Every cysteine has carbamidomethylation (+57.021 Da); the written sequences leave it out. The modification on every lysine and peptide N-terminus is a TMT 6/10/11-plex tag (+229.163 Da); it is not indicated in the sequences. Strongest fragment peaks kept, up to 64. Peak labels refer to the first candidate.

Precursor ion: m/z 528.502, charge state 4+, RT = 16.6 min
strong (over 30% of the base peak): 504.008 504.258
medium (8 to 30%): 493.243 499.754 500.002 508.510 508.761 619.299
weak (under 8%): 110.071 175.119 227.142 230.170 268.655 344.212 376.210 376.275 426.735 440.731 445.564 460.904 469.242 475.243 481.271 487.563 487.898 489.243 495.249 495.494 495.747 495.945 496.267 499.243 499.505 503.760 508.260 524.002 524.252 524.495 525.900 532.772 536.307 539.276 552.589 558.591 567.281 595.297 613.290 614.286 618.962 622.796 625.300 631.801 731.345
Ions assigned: 110.071 is imm(H), 230.170 is tag ion, 268.655 is y2++, 344.212 is b1, 376.210 is b4++, 376.275 is y1, 440.731 is b5++, 475.243 is b6-H3PO4++, 481.271 is b2, 487.563 is b9+++, 487.898 is b9+++ iso1, 504.008 is precursor-H3PO4++++, 504.258 is precursor-H3PO4++++ iso1, 524.002 is precursor-H2O++++, 524.252 is precursor-NH3++++, 525.900 is b10+++, 532.772 is y6++, 536.307 is y2, 539.276 is b7-H3PO4++, 567.281 is y7-H3PO4++, 631.801 is y8-H3PO4++
Leading candidate: NHNRES[Phospho]QREDCK, probability 99%
Calculated mass: 2109.9781 Da | Intensity explained: 62% | Bond coverage: 8 of 11 | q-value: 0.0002 | Protein match: Monocarboxylate transporter 12 (Slc16a12, Q8BGC3) | Position in protein: 209-220 | Species: Mus musculus | Observed mass: 2109.979 Da | Order not fixed by the main ion series: N3-R4, Q7-E9

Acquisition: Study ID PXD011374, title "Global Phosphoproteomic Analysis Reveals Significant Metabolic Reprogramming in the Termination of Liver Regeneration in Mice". The biological material was derived from Mus musculus. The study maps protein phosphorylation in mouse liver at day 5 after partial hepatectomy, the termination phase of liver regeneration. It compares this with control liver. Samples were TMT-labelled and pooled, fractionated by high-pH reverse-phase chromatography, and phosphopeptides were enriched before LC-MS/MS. Experimental condition: material: liver; extract: phosphopeptides (IMAC enrichment). Digested with trypsin. Acquisition: HCD on Q Exactive Plus.